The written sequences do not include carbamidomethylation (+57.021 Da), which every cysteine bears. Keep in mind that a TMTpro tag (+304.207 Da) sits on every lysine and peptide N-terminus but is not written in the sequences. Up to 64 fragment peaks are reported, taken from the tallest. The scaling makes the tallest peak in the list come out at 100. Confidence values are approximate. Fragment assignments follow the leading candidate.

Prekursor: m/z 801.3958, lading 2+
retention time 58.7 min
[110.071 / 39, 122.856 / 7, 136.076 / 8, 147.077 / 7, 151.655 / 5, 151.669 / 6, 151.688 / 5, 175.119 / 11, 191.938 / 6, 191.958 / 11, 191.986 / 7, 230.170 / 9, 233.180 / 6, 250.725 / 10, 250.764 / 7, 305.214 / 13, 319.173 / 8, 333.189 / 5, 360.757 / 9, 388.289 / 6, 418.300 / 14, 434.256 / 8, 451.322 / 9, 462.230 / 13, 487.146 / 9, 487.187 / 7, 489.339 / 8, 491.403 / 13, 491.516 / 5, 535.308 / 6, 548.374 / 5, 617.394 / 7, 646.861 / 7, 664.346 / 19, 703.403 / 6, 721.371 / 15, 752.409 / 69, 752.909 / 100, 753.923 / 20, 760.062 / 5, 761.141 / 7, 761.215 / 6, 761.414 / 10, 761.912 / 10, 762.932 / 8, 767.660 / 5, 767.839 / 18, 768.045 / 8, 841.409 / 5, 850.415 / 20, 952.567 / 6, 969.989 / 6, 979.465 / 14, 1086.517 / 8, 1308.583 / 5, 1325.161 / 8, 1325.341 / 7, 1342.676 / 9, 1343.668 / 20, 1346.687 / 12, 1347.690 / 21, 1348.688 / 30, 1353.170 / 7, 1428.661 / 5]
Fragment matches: y1 +R 175.12; y3 +AS 333.19; y4 +E 462.23; b1 +L 418.30; b2 +A 489.34; b3 +Q 617.39; y10-H3PO4 1086.52; prec-H3PO4++ 752.41; cleaved tag 305.21; prec-H3PO4++ isotope 752.91
Top hit: LAQQIS[+79.9663]DEASR (confidence 99%)
PTMs: phosphorylation on S6 | Formula: C57[13C]7H110N17[15N]2O26P | Precursor mass error: -0.8 ppm | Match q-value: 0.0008 | Taxon: Mus musculus | Measured neutral mass: 1600.777 Da | Residues whose order the peaks leave open: Q4-D7, A9-S10

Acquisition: Taxonomy: Mus musculus. The sample: material: whole brain; time: postnatal day 21; extract: phosphopeptide immunoaffinity enrichment. The proteins were cleaved with trypsin. The spectra come from Orbitrap Fusion, and fragmentation was by HCD.